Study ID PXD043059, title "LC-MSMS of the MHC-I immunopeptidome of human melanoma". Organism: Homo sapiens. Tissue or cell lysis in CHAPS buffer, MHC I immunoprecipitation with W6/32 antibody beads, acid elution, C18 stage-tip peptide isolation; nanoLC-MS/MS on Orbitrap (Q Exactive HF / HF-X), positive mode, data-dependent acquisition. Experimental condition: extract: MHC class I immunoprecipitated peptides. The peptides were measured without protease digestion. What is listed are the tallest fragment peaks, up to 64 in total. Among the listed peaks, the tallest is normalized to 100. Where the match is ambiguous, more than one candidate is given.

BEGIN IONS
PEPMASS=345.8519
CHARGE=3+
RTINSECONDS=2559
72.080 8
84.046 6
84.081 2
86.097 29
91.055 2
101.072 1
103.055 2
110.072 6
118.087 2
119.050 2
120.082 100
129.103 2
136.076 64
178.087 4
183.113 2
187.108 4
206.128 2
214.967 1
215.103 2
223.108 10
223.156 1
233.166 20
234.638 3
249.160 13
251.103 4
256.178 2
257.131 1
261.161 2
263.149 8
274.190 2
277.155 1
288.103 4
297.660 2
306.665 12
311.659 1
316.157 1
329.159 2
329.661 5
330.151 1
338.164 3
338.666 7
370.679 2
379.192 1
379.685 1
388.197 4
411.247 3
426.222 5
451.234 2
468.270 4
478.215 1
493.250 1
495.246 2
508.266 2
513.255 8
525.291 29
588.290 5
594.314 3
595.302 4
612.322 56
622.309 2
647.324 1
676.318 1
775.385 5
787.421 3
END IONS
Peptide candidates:
  FLYSGGHRV | 0.99
Modifications: none; Elemental formula: C48H70N14O12; Monoisotopic mass: 1034.5298 Da; Bonds covered: 7 of 8; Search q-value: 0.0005; Protein match: Chromodomain-helicase-DNA-binding protein 1-like (CHD1L, Q86WJ1); Location: 358-366; Organism: Homo sapiens; Measured neutral mass: 1034.534 Da
Ions assigned: immonium V (72.08); immonium L/I (86.10); immonium H (110.07); y1 (118.09); immonium F (120.08); immonium Y (136.08); y3^2+ (206.13); YS-CO internal (223.11); a2 (233.17); y4^2+ (234.64); LY-CO internal (249.16); YS internal (251.10); y2-H2O (256.18); b2 (261.16); y5^2+ (263.15); y2 (274.19); LY internal (277.16); y6-H2O^2+ (297.66); y6^2+ (306.67); y7-H2O^2+ (379.19); y7-NH3^2+ (379.69); y7^2+ (388.20); y3 (411.25); y4 (468.27); b4-H2O (493.25); y5-NH3 (508.27); y5 (525.29); y6-H2O (594.31); y6-NH3 (595.30); y6 (612.32); y7 (775.39)